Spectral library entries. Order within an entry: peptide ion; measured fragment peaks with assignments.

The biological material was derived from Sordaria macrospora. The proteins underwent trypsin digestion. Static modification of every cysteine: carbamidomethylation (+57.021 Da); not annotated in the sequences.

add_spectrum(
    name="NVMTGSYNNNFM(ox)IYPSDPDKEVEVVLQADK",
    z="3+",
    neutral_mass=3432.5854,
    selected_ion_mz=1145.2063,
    ions=[(1768.89, 100.00, "y16"), (1931.94, 40.67, "y17"), (1470.78, 39.26), (2989.34, 22.80), (3090.37, 21.12), (1469.79, 18.91, "y13"), (574.32, 16.39, "y5"), (345.16, 16.09, "b3"), (1770.87, 10.99), (673.39, 10.24, "y6"), (1611.71, 9.15), (2925.34, 9.13), (333.18, 8.87, "y3"), (2932.33, 8.53), (772.46, 7.82, "y7"), (1342.12, 7.81), (1096.51, 7.68), (461.24, 7.37, "y4"), (2780.30, 6.27), (1257.68, 6.14, "y11"), (1129.59, 6.10, "y10"), (901.51, 5.83, "y8"), (446.21, 5.53, "b4"), (2045.04, 5.43, "y18"), (1000.58, 5.04, "y9"), (735.41, 4.78), (1514.21, 4.57), (1341.67, 4.53), (1285.14, 4.04), (444.21, 3.80, "y4-NH3"), (1310.13, 3.80), (1171.07, 3.75), (1579.73, 3.70), (1097.03, 3.51), (1309.65, 3.41), (1930.91, 3.29), (1423.15, 3.29), (262.14, 3.24, "y2"), (1195.58, 3.19), (902.49, 3.19), (1227.57, 3.12), (2971.31, 3.02, "y26-NH3"), (443.22, 2.90, "y4-H2O"), (2129.06, 2.82), (1138.58, 2.56), (797.40, 2.43), (1611.22, 2.41), (1584.80, 2.26, "y14"), (1284.61, 2.26), (1170.56, 2.25), (1333.61, 2.09), (523.20, 2.09, "internal-NNFM(ox)"), (1751.86, 2.06, "y16-NH3"), (1074.83, 2.02), (751.31, 2.01), (1001.56, 2.00), (1546.68, 1.91), (1537.70, 1.90), (1513.72, 1.79), (300.12, 1.67, "internal-PSD"), (868.40, 1.64), (637.25, 1.59), (1436.68, 1.55), (997.43, 1.54), (1496.16, 1.52), (1672.79, 1.50), (463.18, 1.42, "internal-YPSD"), (2044.00, 1.42), (1454.68, 1.41), (1141.45, 1.40), (1253.10, 1.38), (1623.78, 1.36), (1203.50, 1.35), (1259.62, 1.34), (698.33, 1.34, "internal-PDKEVE"), (512.20, 1.33, "internal-PSDPD"), (1603.19, 1.31), (1358.61, 1.31), (2045.94, 1.29), (1029.40, 1.26), (1208.48, 1.23), (734.27, 1.23), (359.14, 1.21), (967.48, 1.20), (1308.63, 1.20), (882.35, 1.19), (315.17, 1.19, "y3-H2O"), (1435.57, 1.19), (1579.25, 1.18), (1472.73, 1.18), (1341.11, 1.17), (485.22, 1.16, "b5-H2O"), (1602.74, 1.14), (1514.69, 1.14), (3232.92, 1.13), (1585.76, 1.12), (998.45, 1.12), (1467.59, 1.11), (1068.82, 1.11), (750.31, 1.11)]
)
Probability: 0.99

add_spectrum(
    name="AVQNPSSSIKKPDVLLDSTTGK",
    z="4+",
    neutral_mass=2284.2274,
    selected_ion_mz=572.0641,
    ions=[(1145.60, 100.00, "y11"), (721.37, 84.08, "y7"), (1873.04, 71.88, "y18"), (608.29, 69.14, "y6"), (171.11, 50.05, "b2"), (493.26, 42.87, "y5"), (226.08, 29.71), (243.11, 29.39, "internal-QN"), (834.46, 27.47, "y8"), (198.09, 26.00), (225.10, 22.40), (2097.11, 21.58, "y20-H2O"), (204.13, 19.82, "y2"), (181.06, 19.67), (1273.69, 18.36, "y12"), (933.51, 18.24, "y9"), (305.18, 18.14, "y3"), (213.09, 14.42, "internal-PD"), (185.09, 13.89, "internal-PS"), (835.45, 13.59), (257.20, 13.17, "internal-KK"), (728.43, 12.89), (1048.55, 11.91, "y10"), (1775.96, 9.72, "y17"), (299.17, 9.20, "b3"), (681.43, 9.16), (228.13, 8.68, "internal-VQ"), (312.16, 7.95, "internal-PDV"), (406.23, 7.75, "y4"), (454.23, 7.70), (341.15, 7.31), (157.09, 6.92), (186.12, 6.59, "y2-H2O"), (1401.79, 6.17, "y13"), (1152.65, 6.10), (824.42, 5.86), (794.51, 5.68), (410.17, 5.40), (167.08, 5.24, "internal-PS-H2O"), (800.41, 4.76), (197.10, 4.66), (254.11, 4.44, "internal-PSS-H2O"), (359.16, 4.23, "internal-PSSS"), (568.35, 3.83), (1127.60, 3.77, "y11-H2O"), (968.58, 3.73), (553.33, 3.55), (855.48, 3.51), (209.06, 3.38), (600.33, 3.38, "internal-PSSSIK"), (479.19, 3.32), (392.15, 3.09), (242.19, 3.06, "internal-IK"), (472.24, 2.95, "internal-PSSSI"), (994.52, 2.88, "b10-H2O"), (801.96, 2.88), (212.10, 2.88, "internal-NP"), (1402.78, 2.85), (842.48, 2.72), (881.54, 2.66), (825.43, 2.61), (845.47, 2.56), (679.31, 2.55), (413.21, 2.43, "b4"), (1002.52, 2.41), (323.13, 2.41), (195.08, 2.38), (397.24, 2.35), (696.33, 2.34), (690.89, 2.32), (205.99, 2.27), (544.35, 2.23), (548.21, 2.04), (489.98, 2.01), (199.18, 1.99), (272.13, 1.97, "internal-PSS"), (173.13, 1.80), (287.17, 1.70, "y3-H2O"), (184.11, 1.70, "internal-NP-CO"), (296.63, 1.70), (214.57, 1.69), (244.09, 1.59), (888.98, 1.35)]
)
Probability: 0.99

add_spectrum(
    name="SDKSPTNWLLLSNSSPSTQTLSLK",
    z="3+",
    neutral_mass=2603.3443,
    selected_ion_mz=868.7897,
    ions=[(974.55, 100.00, "y9"), (1125.14, 69.43), (1349.69, 30.96, "y13"), (1125.63, 29.81), (876.02, 23.50), (1061.58, 22.99, "y10"), (1142.58, 22.88, "b10"), (1262.64, 18.51, "y12"), (1029.51, 17.52, "b9"), (916.41, 14.98, "b8"), (1148.61, 13.76, "y11"), (1332.66, 11.47, "y13-NH3"), (339.17, 10.13), (876.51, 9.60), (1030.50, 8.93), (1463.75, 8.03), (1211.18, 8.03), (940.04, 8.00), (1149.60, 7.21), (561.36, 7.09, "y5"), (347.23, 6.87, "y3"), (1160.64, 6.54), (877.49, 6.45, "y8"), (268.13, 6.30, "internal-SPT-H2O"), (301.84, 6.02), (199.18, 5.76, "internal-LL-CO"), (1462.76, 5.58, "y14"), (286.14, 5.50, "internal-SPT"), (250.12, 5.27), (1012.48, 5.11, "b9-NH3"), (227.18, 4.94, "internal-LL"), (202.08, 4.71, "internal-SN"), (357.18, 4.64), (418.19, 4.55, "b4"), (313.15, 4.51, "b3-H2O"), (899.40, 4.06, "b8-NH3"), (697.35, 3.68), (1076.60, 3.52), (940.53, 3.46), (1026.08, 3.32), (1256.67, 3.32, "b11+i"), (1227.53, 3.21), (750.42, 3.20), (321.16, 3.17), (331.16, 3.16, "b3"), (458.71, 3.13, "b8²⁺"), (790.47, 3.11, "y7"), (628.33, 3.10, "b11²⁺"), (185.09, 3.10, "internal-SP"), (1613.78, 3.08, "b15-NH3"), (956.51, 3.02), (1245.65, 3.01, "y12-NH3"), (460.31, 3.00, "y4"), (1255.66, 2.86, "b11"), (1068.58, 2.80), (400.18, 2.67, "b4-H2O"), (499.24, 2.64), (730.34, 2.63, "b7"), (843.38, 2.51), (1576.87, 2.49), (1351.67, 2.45), (1116.13, 2.28), (201.12, 2.23, "internal-LS"), (1246.64, 2.15), (414.20, 2.06, "internal-PSTQ"), (271.10, 2.05, "internal-SNS-H2O"), (289.12, 1.95, "internal-SNS"), (501.76, 1.90), (595.28, 1.85), (300.17, 1.59, "internal-WL"), (382.17, 1.58), (563.30, 1.56), (224.10, 1.52), (497.23, 1.52, "b5-H2O"), (754.91, 1.51), (457.50, 1.49), (181.10, 1.44, "internal-PT-H2O"), (199.11, 1.41, "internal-PT"), (340.12, 1.37), (631.59, 1.36), (295.14, 1.35), (611.74, 1.34), (226.12, 1.26), (506.75, 1.25, "b9-NH3²⁺"), (314.20, 1.24), (187.14, 1.21), (270.14, 1.10), (248.14, 1.05), (572.29, 1.01)]
)
Probability: 0.99

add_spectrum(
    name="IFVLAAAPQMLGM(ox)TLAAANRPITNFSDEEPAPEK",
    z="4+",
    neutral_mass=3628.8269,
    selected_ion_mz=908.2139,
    ions=[(2056.99, 100.00, "y19"), (2944.43, 55.57, "y27"), (1985.95, 42.85, "y18"), (261.16, 33.13, "b2"), (2475.16, 31.08, "y23"), (373.21, 30.05, "y3"), (541.30, 26.54, "y5"), (1914.92, 25.39, "y17"), (2170.08, 22.60, "y20"), (360.23, 21.33, "b3"), (2271.12, 19.37, "y21"), (2944.40, 16.96), (2588.24, 16.55, "y24"), (573.34, 15.27), (615.39, 14.82, "b6"), (686.42, 14.01, "b7"), (1842.87, 13.99), (431.26, 11.71, "internal-FVLA"), (1238.10, 11.13, "y23²⁺"), (502.30, 10.42), (799.38, 9.03, "y7"), (991.52, 8.99), (357.16, 8.70, "internal-PQM"), (1206.59, 8.58), (544.35, 8.39, "b5"), (1206.10, 7.86, "y23-CH4SO²⁺"), (976.47, 6.81), (1001.43, 6.75, "y9"), (1360.66, 6.71), (757.34, 6.55), (2457.15, 5.97, "y23-H2O"), (470.25, 5.78, "internal-PQML"), (1684.75, 5.37), (1367.72, 5.08), (2393.16, 4.85), (1516.67, 4.75), (327.20, 4.50, "internal-LAAA"), (272.17, 4.49), (1573.70, 4.37), (990.52, 4.28), (870.42, 4.27), (1126.55, 4.21), (2180.09, 4.13), (1042.56, 3.99, "b10"), (2654.27, 3.94), (2355.16, 3.66), (1441.19, 3.59), (1006.16, 3.51), (832.47, 3.48), (1086.53, 3.46), (2879.41, 3.42), (1030.49, 3.34), (1263.13, 3.33), (670.33, 3.31, "y6"), (879.42, 3.31), (473.31, 3.27, "b4"), (1262.59, 3.26), (1210.08, 3.12, "y22²⁺+i"), (570.36, 3.10), (256.17, 3.00, "internal-LAA"), (959.46, 2.95), (1081.59, 2.92), (911.53, 2.80, "b9"), (1574.75, 2.72), (1360.15, 2.64, "y25²⁺"), (1137.04, 2.59), (652.33, 2.54, "y6-H2O"), (914.42, 2.52, "y8"), (1366.72, 2.47), (1240.62, 2.46), (878.44, 2.39), (532.35, 2.37), (780.38, 2.25), (587.37, 2.09), (516.34, 2.08), (775.35, 2.01), (284.20, 1.97, "internal-VLA"), (1084.54, 1.97), (1184.07, 1.96), (301.84, 1.94), (828.37, 1.92), (288.10, 1.90), (1351.66, 1.88, "y25-NH3²⁺"), (355.19, 1.88, "y3-H2O"), (1278.59, 1.85), (1148.51, 1.85, "y10"), (1209.59, 1.84, "y22²⁺"), (1542.72, 1.83), (332.20, 1.80), (1180.65, 1.79), (1177.57, 1.76), (899.42, 1.75), (806.45, 1.73), (1139.91, 1.73), (683.35, 1.72), (499.32, 1.69), (1181.63, 1.68), (401.19, 1.67), (1033.54, 1.64), (989.51, 1.63)]
)
Probability: 0.98